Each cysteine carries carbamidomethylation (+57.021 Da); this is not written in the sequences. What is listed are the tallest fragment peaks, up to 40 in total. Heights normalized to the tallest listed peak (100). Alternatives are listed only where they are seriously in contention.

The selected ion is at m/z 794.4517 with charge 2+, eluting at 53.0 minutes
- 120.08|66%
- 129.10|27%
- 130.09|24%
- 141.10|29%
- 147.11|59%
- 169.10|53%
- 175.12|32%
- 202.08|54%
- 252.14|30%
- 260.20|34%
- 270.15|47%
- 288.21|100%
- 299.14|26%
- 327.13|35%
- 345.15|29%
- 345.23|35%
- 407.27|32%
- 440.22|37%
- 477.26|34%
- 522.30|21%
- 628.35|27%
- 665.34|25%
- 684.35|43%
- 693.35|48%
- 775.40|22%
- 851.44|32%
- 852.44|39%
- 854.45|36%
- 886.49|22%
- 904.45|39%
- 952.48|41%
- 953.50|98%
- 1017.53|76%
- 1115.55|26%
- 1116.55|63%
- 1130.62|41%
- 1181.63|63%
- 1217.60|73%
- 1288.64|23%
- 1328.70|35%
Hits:
* RLAESAPEVIDFIK	secure, 99%
Elemental formula: C72H118N18O22 | Calculated monoisotopic mass: 1586.8668 Da | Precursor error: +13.9 ppm | Matched intensity: 27% | Taxon: Carnobacterium divergens
Peak identities:
- 120.08|66% (imm F)
- 129.10|27% (y1-H2O)
- 130.09|24% (y1-NH3)
- 141.10|29% (?)
- 147.11|59% (y1)
- 169.10|53% (?)
- 175.12|32% (?)
- 202.08|54% (?)
- 252.14|30% (?)
- 260.20|34% (y2)
- 270.15|47% (?)
- 288.21|100% (?)
- 299.14|26% (?)
- 327.13|35% (?)
- 345.15|29% (?)
- 345.23|35% (?)
- 407.27|32% (y3)
- 440.22|37% (?)
- 477.26|34% (b9++)
- 522.30|21% (y4)
- 628.35|27% (b6)
- 665.34|25% (?)
- 684.35|43% (?)
- 693.35|48% (?)
- 775.40|22% (?)
- 851.44|32% (?)
- 852.44|39% (?)
- 854.45|36% (b8)
- 886.49|22% (?)
- 904.45|39% (?)
- 952.48|41% (?)
- 953.50|98% (?)
- 1017.53|76% (?)
- 1115.55|26% (?)
- 1116.55|63% (?)
- 1130.62|41% (?)
- 1181.63|63% (b11)
- 1217.60|73% (?)
- 1288.64|23% (?)
- 1328.70|35% (b12)
Probably co-isolated: SNPATYTSVFDDIR/2 at m/z 793.39, with y1 175.12, b2 202.08, y2 288.21, b3 299.14, y5 665.34, y7 851.44, y8 952.48, y9 1115.55

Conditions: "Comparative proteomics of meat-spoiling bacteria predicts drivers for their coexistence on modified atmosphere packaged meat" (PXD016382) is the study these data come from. The proteins underwent trypsin digestion. Data were collected with HCD fragmentation on Q Exactive HF-X.